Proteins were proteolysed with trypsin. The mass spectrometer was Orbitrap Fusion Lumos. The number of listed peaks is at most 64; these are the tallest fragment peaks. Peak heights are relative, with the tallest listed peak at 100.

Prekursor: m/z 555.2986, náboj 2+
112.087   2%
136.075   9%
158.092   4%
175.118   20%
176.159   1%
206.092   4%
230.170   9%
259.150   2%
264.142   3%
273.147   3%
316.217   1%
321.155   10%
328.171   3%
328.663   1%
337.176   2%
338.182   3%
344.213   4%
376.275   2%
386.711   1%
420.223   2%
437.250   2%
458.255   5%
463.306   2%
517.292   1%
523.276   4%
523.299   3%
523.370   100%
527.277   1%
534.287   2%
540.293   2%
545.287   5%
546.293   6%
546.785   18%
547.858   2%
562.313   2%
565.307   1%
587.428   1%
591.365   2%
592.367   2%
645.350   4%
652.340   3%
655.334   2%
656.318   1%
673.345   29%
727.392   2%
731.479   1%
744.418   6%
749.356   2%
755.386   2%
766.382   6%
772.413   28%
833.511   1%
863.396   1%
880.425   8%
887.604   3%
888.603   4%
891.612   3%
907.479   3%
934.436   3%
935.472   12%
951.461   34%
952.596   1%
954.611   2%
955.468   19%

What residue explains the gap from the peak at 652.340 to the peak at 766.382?
The residue mass of asparagine (N) is 114.043, which matches the gap of 114.042.

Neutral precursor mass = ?
1108.583 Da, i.e. (m/z − 1.00728) × 2.

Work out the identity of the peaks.
175.118 y1 +R
338.182 y2 +Y
437.250 y3 +V
565.307 y4 +Q
652.340 y5 +S
766.382 y6 +N
344.213 b1 +[+229.1629]-N
458.255 b2 +N
545.287 b3 +S
673.345 b4 +Q
772.413 b5 +V
935.472 b6 +Y
158.092 y1-NH3
321.155 y2-NH3
420.223 y3-NH3
749.356 y6-NH3
527.277 b3-H2O
655.334 b4-H2O
656.318 b4-NH3
755.386 b5-NH3
316.217 a1
517.292 a3
645.350 a4
744.418 a5
907.479 a6
546.293 p-H2O^2+
546.785 p-NH3^2+
112.087 imm(R-NH3)
136.075 imm(Y)
230.170 intact tag

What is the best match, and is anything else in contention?
1. [+229.1629]-NNSQVYR, probability 99%